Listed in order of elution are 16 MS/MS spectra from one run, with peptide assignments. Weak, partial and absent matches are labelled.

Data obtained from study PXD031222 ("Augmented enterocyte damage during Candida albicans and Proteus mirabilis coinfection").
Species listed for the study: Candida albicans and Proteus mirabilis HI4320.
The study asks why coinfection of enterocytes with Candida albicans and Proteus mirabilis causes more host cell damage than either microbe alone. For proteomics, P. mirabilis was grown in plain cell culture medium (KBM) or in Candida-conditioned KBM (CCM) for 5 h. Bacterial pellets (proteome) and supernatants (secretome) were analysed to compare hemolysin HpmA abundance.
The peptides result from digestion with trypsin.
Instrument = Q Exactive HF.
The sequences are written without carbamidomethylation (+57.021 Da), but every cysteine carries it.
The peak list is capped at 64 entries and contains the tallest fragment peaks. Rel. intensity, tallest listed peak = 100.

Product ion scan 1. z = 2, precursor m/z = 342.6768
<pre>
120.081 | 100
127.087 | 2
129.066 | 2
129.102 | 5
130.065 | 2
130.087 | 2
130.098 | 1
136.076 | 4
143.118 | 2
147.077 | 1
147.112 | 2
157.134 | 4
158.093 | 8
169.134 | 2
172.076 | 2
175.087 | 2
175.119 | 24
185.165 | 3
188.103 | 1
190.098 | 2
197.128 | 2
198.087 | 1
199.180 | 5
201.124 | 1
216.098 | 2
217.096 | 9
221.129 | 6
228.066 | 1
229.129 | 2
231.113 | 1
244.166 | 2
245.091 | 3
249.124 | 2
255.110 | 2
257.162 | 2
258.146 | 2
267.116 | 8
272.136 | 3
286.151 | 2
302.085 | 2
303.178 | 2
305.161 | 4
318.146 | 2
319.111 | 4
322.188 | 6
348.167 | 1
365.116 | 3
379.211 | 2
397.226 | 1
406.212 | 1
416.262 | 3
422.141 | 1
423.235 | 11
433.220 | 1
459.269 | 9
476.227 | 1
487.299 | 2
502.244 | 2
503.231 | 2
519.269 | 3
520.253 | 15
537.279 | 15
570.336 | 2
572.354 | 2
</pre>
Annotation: -
Ranked matches: unassigned
Measured neutral mass: 683.339 Da

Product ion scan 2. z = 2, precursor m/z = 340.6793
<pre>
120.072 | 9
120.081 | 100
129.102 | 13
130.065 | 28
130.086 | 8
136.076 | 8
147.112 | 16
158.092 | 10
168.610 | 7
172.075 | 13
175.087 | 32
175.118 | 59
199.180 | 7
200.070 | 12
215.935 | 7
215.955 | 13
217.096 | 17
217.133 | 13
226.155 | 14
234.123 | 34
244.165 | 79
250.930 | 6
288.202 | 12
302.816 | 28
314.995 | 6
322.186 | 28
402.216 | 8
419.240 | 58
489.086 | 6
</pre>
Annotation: -
Ranked matches: none found
Measured neutral mass: 679.344 Da

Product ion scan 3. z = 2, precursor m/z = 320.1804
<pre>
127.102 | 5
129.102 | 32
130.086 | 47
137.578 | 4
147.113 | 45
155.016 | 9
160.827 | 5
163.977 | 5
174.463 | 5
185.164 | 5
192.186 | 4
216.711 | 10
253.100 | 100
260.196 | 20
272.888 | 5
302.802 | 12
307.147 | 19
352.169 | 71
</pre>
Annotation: -
Ranked matches: no confident match
Measured neutral mass: 638.346 Da

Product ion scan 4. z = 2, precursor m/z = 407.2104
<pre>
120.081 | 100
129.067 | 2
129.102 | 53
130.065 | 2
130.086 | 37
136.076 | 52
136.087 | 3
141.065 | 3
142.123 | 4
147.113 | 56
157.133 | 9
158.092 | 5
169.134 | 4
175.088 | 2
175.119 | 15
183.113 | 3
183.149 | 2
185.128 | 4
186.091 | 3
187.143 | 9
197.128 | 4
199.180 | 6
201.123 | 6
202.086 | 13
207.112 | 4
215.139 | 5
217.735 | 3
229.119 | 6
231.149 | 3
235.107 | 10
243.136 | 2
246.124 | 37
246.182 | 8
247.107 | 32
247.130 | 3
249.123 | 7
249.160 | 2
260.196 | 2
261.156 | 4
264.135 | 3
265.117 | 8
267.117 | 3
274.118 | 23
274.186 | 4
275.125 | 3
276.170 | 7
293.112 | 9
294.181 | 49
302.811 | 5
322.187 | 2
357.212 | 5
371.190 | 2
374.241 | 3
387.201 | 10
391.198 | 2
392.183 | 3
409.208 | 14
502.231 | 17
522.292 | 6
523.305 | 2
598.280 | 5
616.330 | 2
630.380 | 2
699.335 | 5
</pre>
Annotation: -
Ranked matches: no peptide assigned
Measured neutral mass: 812.406 Da

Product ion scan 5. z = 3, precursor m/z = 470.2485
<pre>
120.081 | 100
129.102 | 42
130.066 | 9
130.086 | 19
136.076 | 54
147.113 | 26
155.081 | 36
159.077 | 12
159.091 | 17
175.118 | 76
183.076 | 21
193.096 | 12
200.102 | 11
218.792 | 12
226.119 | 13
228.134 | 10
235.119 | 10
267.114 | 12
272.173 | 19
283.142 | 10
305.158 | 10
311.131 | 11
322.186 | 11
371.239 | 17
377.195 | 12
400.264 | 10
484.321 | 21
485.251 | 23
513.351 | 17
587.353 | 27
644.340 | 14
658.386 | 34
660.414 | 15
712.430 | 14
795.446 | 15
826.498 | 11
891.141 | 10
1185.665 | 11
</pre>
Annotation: -
Ranked matches: no peptide assigned
Measured neutral mass: 1407.724 Da

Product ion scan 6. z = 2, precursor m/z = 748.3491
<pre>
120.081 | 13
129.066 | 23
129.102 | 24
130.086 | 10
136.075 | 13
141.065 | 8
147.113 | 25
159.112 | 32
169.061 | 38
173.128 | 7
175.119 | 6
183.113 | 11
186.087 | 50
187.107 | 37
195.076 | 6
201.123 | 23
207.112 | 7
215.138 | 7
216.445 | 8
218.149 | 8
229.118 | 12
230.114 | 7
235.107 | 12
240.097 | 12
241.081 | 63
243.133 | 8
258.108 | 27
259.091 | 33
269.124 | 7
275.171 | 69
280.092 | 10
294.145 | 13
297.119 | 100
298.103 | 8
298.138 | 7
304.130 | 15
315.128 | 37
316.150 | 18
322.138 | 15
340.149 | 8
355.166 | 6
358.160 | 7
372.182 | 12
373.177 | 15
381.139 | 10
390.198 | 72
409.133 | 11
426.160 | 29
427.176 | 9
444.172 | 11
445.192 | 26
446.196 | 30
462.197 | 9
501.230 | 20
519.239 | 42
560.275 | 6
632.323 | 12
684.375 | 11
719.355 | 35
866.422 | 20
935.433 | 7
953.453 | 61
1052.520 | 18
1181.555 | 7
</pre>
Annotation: -
Ranked matches: unidentified
Measured neutral mass: 1494.684 Da

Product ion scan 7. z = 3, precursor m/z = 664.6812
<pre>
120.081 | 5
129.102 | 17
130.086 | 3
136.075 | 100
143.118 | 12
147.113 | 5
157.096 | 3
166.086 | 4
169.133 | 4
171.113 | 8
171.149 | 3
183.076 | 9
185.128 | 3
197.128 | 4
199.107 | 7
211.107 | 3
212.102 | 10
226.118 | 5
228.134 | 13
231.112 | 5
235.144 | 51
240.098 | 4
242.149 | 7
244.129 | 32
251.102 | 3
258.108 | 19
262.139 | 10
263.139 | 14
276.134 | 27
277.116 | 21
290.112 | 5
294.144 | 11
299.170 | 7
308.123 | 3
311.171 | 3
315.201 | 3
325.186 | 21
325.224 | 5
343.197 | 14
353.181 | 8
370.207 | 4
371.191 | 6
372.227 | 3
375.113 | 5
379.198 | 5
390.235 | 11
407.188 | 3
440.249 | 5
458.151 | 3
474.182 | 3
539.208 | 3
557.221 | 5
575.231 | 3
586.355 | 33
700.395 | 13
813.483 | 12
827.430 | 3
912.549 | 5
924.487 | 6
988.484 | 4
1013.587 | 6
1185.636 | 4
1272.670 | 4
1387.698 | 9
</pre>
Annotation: -
Ranked matches: none found
Measured neutral mass: 1991.022 Da

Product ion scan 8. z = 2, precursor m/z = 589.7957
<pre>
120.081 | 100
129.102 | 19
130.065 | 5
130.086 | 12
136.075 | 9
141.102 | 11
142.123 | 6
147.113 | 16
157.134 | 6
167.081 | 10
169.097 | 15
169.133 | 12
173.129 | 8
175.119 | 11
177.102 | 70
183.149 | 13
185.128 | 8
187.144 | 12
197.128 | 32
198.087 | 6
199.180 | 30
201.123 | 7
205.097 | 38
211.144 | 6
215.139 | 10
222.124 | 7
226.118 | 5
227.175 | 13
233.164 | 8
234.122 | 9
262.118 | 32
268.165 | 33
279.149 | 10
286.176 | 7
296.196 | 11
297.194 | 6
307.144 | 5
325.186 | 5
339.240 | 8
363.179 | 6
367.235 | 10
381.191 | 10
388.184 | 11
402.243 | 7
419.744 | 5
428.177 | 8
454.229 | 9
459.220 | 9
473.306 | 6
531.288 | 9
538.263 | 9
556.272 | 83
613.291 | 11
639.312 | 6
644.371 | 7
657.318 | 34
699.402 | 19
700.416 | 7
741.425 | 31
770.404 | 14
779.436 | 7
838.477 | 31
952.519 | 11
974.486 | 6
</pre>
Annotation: -
Ranked matches: no reliable match
Measured neutral mass: 1177.577 Da

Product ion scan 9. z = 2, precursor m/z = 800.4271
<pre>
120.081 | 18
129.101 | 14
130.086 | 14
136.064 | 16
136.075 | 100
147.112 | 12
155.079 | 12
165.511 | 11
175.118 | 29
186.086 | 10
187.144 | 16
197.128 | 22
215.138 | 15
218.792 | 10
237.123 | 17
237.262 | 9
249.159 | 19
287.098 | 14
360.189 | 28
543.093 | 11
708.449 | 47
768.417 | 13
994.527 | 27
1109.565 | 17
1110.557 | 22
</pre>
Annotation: -
Ranked matches: none found
Measured neutral mass: 1598.840 Da

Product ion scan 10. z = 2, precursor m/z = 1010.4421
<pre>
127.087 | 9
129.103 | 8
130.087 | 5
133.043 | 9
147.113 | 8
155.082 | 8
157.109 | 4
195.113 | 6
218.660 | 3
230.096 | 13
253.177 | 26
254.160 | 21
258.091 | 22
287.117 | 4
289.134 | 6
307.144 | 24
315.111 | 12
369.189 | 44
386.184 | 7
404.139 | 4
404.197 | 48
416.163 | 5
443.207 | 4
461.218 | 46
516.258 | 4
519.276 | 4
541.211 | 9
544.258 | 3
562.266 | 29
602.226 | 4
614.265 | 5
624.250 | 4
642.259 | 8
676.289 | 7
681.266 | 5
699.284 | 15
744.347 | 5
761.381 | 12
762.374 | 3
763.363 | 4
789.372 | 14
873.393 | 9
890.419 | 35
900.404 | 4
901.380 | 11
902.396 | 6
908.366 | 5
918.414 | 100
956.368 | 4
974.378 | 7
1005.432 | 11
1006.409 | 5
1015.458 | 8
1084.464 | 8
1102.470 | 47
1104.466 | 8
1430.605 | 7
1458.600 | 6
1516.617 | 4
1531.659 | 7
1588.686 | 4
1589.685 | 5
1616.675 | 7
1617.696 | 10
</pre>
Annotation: -
Ranked matches: unassigned
Measured neutral mass: 2018.870 Da

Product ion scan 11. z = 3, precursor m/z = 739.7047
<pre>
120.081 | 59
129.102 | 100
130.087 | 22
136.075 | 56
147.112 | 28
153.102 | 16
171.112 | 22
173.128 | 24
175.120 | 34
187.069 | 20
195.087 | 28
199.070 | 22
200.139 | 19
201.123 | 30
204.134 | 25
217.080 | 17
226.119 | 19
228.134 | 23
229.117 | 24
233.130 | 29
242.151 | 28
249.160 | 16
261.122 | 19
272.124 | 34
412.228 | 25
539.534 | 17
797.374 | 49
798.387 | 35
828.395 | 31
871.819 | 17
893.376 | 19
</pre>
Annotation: -
Ranked matches: not identified
Measured neutral mass: 2216.092 Da

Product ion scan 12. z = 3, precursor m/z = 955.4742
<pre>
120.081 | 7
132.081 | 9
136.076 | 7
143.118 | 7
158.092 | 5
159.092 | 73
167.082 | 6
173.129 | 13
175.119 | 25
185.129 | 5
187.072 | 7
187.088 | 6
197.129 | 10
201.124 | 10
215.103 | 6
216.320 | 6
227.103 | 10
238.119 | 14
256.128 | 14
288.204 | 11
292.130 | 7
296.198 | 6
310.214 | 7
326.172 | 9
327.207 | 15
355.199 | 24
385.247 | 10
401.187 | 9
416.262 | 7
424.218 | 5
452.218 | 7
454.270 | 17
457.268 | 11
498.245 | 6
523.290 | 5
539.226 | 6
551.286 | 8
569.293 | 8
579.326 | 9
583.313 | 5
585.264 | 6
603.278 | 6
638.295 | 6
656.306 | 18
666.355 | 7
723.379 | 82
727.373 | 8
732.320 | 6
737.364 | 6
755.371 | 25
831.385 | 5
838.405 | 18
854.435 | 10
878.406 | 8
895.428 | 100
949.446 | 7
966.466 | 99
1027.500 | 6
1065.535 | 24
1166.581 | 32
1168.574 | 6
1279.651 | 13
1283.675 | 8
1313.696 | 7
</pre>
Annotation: -
Ranked matches: no reliable match
Measured neutral mass: 2863.401 Da

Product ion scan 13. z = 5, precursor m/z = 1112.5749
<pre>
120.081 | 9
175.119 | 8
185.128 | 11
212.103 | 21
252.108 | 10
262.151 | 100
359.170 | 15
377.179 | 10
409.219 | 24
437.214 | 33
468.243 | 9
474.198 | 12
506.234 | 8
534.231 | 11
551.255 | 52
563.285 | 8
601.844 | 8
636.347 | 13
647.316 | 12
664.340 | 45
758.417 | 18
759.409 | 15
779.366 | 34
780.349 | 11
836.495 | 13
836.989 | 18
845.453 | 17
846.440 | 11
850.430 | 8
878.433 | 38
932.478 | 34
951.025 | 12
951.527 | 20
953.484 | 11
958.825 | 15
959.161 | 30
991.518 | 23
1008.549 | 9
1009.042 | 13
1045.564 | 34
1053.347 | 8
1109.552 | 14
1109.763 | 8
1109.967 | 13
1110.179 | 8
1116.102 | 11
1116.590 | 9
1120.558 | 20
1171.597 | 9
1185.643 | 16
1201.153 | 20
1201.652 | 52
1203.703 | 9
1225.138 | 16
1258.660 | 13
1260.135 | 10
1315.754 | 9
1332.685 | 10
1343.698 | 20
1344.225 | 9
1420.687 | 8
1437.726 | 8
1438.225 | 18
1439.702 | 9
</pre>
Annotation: -
Ranked matches: unassigned
Measured neutral mass: 5557.838 Da

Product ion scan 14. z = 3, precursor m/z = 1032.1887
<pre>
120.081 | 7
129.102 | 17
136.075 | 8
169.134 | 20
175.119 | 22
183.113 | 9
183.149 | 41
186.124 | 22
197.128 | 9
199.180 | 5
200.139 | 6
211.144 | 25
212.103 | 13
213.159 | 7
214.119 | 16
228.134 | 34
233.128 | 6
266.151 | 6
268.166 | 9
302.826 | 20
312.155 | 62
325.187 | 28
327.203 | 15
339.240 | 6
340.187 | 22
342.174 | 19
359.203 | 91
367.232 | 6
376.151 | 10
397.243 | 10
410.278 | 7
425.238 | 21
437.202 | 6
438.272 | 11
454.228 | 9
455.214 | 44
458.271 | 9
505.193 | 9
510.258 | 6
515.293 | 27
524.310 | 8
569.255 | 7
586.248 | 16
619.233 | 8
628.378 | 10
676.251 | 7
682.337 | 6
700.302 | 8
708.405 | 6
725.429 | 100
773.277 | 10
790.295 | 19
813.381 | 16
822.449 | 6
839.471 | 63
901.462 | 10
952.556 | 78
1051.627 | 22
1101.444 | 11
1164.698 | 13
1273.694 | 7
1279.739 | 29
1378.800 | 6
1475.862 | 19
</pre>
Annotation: -
Ranked matches: unknown
Measured neutral mass: 3093.544 Da

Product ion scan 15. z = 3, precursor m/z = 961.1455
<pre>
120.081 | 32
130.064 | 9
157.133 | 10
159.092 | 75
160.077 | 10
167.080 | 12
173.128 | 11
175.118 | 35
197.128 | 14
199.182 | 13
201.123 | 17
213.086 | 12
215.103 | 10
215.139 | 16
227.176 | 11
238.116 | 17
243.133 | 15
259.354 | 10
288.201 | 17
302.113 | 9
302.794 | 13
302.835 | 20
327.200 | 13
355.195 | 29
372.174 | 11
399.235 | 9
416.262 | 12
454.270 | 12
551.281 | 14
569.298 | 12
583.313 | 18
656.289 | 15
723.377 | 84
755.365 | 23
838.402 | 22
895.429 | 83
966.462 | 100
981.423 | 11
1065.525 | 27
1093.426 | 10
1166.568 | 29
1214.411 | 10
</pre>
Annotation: -
Ranked matches: unknown
Measured neutral mass: 2880.415 Da

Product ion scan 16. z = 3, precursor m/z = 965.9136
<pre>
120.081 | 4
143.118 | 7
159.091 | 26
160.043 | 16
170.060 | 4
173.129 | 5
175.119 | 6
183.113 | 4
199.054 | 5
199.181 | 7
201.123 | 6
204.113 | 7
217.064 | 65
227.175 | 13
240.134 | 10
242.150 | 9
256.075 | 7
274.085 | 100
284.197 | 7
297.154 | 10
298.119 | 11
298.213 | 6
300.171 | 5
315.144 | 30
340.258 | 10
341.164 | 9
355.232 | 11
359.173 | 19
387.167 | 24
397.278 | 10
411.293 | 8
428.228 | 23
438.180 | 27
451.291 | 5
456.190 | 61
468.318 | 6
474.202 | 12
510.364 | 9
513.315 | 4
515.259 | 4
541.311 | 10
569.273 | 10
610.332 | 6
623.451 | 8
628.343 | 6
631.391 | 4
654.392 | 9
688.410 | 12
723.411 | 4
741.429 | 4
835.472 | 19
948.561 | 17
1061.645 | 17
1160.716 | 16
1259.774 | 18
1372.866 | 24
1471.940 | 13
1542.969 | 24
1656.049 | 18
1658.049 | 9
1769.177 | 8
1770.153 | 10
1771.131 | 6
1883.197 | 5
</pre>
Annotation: -
Ranked matches: unassigned
Measured neutral mass: 2894.719 Da